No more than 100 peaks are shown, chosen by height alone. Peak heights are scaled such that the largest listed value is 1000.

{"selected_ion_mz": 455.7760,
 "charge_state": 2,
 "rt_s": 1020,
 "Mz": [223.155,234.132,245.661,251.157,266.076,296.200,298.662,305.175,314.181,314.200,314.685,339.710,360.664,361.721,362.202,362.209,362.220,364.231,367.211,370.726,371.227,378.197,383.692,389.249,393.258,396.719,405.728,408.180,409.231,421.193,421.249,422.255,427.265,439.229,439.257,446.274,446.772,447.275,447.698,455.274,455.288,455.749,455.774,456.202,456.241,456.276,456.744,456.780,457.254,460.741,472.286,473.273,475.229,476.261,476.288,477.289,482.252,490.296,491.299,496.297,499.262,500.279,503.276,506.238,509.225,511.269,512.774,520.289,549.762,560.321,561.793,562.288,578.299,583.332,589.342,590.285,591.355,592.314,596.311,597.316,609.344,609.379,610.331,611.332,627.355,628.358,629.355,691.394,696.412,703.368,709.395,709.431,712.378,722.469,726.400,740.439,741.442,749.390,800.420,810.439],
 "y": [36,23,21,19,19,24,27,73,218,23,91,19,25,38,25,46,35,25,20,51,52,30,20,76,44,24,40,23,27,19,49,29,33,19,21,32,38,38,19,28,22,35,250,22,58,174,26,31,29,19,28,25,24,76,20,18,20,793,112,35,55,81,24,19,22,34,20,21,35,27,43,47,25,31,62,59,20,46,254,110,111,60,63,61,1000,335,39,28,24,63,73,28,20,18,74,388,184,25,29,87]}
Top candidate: GIIHTTLR (secure, 99%)
Molecular formula: C40H71N13O11
Calculated monoisotopic mass: 909.5396 Da
Explained intensity: 60%
Bond coverage: 5 of 7
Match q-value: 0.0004
Measured neutral mass: 909.537 Da
Order not fixed by the main ion series: T6-R8
Peak labels: y5 627.355; y4 490.296; y6 740.439; y5 13C 628.358; precursor^2+ 455.774; y5^2+ 314.181; y6 13C 741.442; precursor^2+ 13C 456.276; y4 13C 491.299; y5-H2O 609.344; y5^2+ 13C 314.685; y3 389.249; y5-H2O^2+ 305.175; y5-NH3 610.331; y6^2+ 370.726; y6-NH3^2+ 362.209; precursor-H2O^2+ 446.772; precursor-H2O^2+ 13C 447.275; y6-H2O^2+ 361.721; y6-H2O^2+ 13C 362.220; y7^2+ 427.265; precursor^2+ 13C2 456.780; y4-H2O 472.286; y4-NH3 473.273; int(IIH) 364.231

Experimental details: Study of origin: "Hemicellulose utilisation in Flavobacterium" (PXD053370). Organism(s): Flavobacterium sp. F52. Proteins were subjected to digestion with trypsin. MS used: Orbitrap Fusion.